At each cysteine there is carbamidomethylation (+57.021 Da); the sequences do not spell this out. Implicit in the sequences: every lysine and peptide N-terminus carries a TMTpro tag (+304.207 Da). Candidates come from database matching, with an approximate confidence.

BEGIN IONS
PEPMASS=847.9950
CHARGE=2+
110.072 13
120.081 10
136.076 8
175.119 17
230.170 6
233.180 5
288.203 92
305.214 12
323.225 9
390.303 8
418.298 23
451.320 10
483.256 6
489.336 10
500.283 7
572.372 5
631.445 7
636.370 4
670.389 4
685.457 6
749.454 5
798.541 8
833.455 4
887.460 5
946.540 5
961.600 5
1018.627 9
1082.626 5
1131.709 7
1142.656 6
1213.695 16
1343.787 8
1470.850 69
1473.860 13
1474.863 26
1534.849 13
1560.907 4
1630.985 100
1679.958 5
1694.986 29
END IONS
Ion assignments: {"136.076": "imm(Y)", "175.119": "y1", "288.203": "y2", "305.214": "cleaved tag", "390.303": "a1", "418.298": "b1", "483.256": "y4-17", "489.336": "b2", "500.283": "y4", "572.372": "b3-64", "636.370": "b3", "670.389": "y6", "685.457": "b4-64", "749.454": "b4", "798.541": "b5-64", "833.455": "y7", "946.540": "y8", "961.600": "b6-64", "1018.627": "b7-64", "1082.626": "b7", "1131.709": "b8-64", "1142.656": "y10-64", "1213.695": "y11-64", "1343.787": "b10-64", "1694.986": "precursor"}
Interpretation: LAM[+15.9949]ILYGIPDIR, near certain
PTMs: oxidation on M3
Molecular formula: C72[13C]7H132N16[15N]2O20S
Monoisotopic mass: 1693.9762 Da
Precursor error: -0.4 ppm
Matched intensity: 51%
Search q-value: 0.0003
Source protein: phenylalanine--tRNA ligase (LOC103050734, A0A9F2WCN6)
Residues: 34-45
Taxon: Python bivittatus
Residues the ladder does not order: P9-D10

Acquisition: The material is from Python bivittatus. Sample details: material: heart ventricle tissue; mixed: pooled feeding timepoints (TMT multiplex). The peptides come from proteins digested with trypsin. Acquisition instrument: Q Exactive HF-X. The software merged each recognised isotope cluster into one peak at charge 1.